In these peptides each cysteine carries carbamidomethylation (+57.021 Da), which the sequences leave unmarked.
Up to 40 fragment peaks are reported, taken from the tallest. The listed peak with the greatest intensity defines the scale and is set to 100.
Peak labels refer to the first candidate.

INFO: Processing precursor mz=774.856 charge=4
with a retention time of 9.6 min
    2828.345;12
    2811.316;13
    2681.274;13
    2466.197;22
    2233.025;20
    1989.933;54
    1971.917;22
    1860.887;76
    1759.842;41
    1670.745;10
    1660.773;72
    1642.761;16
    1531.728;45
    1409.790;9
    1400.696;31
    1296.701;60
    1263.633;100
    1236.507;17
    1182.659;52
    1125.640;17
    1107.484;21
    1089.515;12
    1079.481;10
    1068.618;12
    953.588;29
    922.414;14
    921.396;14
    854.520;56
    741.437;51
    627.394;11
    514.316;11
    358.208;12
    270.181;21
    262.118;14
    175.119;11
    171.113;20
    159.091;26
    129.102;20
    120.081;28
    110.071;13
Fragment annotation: y1 = 175.119; y10 = 1263.633; y11 = 1400.696; y12 = 1531.728; y13 = 1660.773; y14 = 1759.842; y15 = 1860.887; y16 = 1989.933; y18 = 2233.025; b9 = 921.396; b10 = 1107.484; b11 = 1236.507; y13-H2O = 1642.761; y16-H2O = 1971.917; a10 = 1079.481; Imm-H = 110.071; Imm-F = 120.081; Imm-W = 159.091
Best candidate: KEFGDTGEGWETVEMHPAYTEEELRR 0.90
Elemental formula: C134H198N36O47S
Monoisotopic mass: 3095.3931 Da
Explained intensity: 56%
Cleavages seen: 10 of 25
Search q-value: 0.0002
Residues whose order the peaks leave open: K1-E8, P17-R25

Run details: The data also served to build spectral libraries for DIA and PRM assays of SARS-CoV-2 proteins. Cell line proteomes, likely fractionated for deep coverage and in part stable isotope labelled; LC-MS/MS on Orbitrap Fusion Lumos; reprocessed with MaxQuant. Proteins were digested with trypsin. The mass spectrometer was Orbitrap Fusion Lumos.